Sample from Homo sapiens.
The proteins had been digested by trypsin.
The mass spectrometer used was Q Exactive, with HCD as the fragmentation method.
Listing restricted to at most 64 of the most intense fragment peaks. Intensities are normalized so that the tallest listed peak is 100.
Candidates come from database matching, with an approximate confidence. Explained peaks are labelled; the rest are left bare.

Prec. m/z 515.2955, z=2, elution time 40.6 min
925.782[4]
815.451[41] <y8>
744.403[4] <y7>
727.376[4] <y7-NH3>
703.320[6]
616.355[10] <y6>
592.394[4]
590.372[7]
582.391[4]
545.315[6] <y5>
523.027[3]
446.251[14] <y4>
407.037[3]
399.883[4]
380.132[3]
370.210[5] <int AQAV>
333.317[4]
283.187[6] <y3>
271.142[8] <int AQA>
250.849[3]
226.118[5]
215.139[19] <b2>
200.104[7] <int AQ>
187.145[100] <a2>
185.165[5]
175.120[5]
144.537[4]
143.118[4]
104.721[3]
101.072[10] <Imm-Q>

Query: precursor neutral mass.
It comes to 1028.576 Da, via (m/z − 1.00728) × 2.

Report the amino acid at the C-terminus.
Lysine, i.e. K.

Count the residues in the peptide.
Peptide length = 10 residues.

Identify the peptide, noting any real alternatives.
TIAQAVYGAK[Label:13C(6)15N(2)], secure, 99%

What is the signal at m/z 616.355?
m/z 616.355: y6, the last 6 residues (AVYGAK), charge 1+.

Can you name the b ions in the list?
b2.